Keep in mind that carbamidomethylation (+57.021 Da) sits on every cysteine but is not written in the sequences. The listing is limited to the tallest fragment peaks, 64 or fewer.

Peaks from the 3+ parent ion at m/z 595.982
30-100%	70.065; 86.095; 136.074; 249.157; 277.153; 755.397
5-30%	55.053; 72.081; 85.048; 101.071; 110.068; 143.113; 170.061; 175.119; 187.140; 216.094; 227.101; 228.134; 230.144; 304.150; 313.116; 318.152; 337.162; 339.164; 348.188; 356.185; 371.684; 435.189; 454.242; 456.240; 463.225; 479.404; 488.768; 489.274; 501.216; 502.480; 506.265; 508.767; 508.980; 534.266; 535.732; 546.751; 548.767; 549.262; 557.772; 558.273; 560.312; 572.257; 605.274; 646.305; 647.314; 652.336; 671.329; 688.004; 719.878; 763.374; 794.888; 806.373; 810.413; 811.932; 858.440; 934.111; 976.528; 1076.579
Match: YIAPEHVPVQYGGLSR (0.99)
Modified residues: none
Elemental formula: C82H124N22O23
Calculated mass: 1784.9210 Da
Protein match: Patellin-3 (L484_008304, W9RNQ0)
Residues: 505-520
Neutral mass: 1784.924 Da
Stretches of unproven order: P4-V7, V9-Q10, G12-S15
Annotated peaks: 70.065 [imm. P], 72.081 [imm. V], 86.095 [imm. L/I], 101.071 [imm. Q], 136.074 [imm. Y], 175.119 [y1], 227.101 [internal-PE], 228.134 [internal-VQ], 249.157 [a2], 277.153 [b2], 348.188 [b3], 454.242 [b8²⁺], 488.768 [y9²⁺], 489.274 [y5], 652.336 [y6], 719.878 [y13²⁺], 755.397 [y14²⁺], 763.374 [y7-NH3], 810.413 [b7], 811.932 [y15²⁺], 976.528 [y9]

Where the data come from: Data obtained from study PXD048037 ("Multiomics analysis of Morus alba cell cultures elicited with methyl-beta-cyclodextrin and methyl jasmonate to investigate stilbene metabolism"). The sample was prepared from Morus alba. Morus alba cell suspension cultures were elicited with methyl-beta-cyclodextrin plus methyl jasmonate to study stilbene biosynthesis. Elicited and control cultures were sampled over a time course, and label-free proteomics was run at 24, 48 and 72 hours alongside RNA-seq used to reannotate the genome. Conditions of this sample: material: suspension culture cells; extract: total protein, phenol extraction, tryptic digest. The enzyme used for digestion was trypsin. Instrument: 6550 iFunnel Q-TOF LC/MS; fragmentation: CID.